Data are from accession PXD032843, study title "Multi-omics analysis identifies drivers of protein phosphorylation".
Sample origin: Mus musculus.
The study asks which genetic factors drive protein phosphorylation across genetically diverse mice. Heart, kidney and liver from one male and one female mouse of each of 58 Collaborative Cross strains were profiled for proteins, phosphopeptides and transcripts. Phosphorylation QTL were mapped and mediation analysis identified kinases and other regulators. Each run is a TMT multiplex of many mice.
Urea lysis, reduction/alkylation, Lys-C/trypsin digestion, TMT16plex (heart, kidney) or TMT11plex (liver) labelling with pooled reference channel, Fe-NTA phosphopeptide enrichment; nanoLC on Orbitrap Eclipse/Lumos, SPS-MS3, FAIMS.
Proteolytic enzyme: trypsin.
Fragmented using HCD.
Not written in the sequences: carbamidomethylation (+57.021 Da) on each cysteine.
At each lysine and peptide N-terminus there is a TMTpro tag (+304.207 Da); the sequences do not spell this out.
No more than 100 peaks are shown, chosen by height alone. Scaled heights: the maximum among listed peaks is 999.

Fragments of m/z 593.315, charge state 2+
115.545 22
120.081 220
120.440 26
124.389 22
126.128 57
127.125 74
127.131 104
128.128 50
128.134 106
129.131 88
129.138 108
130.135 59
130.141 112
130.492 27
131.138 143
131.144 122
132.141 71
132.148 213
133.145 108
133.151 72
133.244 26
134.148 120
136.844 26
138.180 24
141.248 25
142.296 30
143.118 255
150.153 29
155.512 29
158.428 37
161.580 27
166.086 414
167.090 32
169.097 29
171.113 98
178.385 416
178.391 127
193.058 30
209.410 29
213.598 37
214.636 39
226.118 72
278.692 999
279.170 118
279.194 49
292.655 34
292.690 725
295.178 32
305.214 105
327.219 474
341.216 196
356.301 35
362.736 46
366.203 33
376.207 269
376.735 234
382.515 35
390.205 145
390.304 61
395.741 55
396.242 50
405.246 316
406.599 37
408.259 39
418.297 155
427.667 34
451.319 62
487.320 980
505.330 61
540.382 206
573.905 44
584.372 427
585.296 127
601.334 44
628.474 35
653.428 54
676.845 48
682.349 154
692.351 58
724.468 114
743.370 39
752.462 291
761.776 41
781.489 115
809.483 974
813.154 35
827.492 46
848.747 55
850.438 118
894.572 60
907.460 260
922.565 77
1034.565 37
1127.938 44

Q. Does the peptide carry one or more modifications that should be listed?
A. Yes. Modification list: phosphorylation on S2.

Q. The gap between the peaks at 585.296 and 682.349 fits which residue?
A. The residue mass of proline (P) is 97.053, which matches the gap of 97.053.

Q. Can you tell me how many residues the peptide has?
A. Its length is 8 residues.

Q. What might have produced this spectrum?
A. LS(ph)PPAGLF
Certainty: 99%

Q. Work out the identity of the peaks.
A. 166.086 y1 +F, 279.170 y2 +L, 601.334 y6, 418.297 b1 +L, 585.296 b2 +S(ph), 682.349 b3 +P, 850.438 b5 +PA, 907.460 b6 +G, 487.320 b2-H3PO4, 584.372 b3-H3PO4, 752.462 b5-H3PO4, 809.483 b6-H3PO4, 922.565 b7-H3PO4, 390.304 a1, 143.118 internal-GL-CO, 169.097 internal-PA, 171.113 internal-GL, 226.118 internal-PAG, 120.081 imm(F), 305.214 tag ion, 126.128 tag reporter, 127.125 tag reporter, 127.131 tag reporter, 128.128 tag reporter, 128.134 tag reporter, 129.131 tag reporter, 129.138 tag reporter, 130.135 tag reporter, 130.141 tag reporter, 131.138 tag reporter, 131.144 tag reporter, 132.141 tag reporter, 132.148 tag reporter, 133.145 tag reporter, 133.151 tag reporter, 134.148 tag reporter, 167.090 y1 13C